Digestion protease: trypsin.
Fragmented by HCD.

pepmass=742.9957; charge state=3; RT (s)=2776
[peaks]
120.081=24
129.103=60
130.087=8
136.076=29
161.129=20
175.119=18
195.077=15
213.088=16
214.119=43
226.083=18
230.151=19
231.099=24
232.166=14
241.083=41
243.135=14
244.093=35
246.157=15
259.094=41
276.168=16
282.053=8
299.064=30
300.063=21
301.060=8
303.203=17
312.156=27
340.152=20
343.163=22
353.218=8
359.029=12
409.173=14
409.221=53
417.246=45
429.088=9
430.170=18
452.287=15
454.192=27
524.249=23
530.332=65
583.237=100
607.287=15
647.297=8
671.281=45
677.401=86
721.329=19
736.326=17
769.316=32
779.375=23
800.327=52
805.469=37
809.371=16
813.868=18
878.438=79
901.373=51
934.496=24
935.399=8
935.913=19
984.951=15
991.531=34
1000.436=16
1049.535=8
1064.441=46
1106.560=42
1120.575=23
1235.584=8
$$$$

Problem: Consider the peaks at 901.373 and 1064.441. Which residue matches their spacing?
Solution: The distance between the peaks is 163.068, which fits the residue mass of tyrosine (Y), 163.063.

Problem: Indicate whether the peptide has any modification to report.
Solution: Yep: oxidation on M13.

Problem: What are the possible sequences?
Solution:
* EEVNEWFTKYTEM(ox)DYAR | near certain, 99%

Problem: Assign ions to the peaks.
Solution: 583.24 b(5)-H2O, 409.22 y(3), 800.33 y(6), 901.37 y(7), 1064.44 y(8), 671.28 y(5), 259.09 b(2), 241.08 b(2)-H2O, 769.32 b(6)-H2O, 136.08 immonium Y, 454.19 b(4)-H2O, 120.08 immonium F, 231.10 a(2), 524.25 y(4), 343.16 int(EVN), 340.15 b(3)-H2O, 175.12 y(1), 813.87 y(12)(2+), 736.33 y(6)-CH4SO, 1000.44 y(8)-CH4SO, 984.95 y(15)(2+), 246.16 y(2), 607.29 y(5)-CH4SO, 647.30 y(10)(2+)

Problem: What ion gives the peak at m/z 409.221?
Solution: What appears at m/z 409.221 is y(3), namely the last 3 residues (YAR), charge 1+.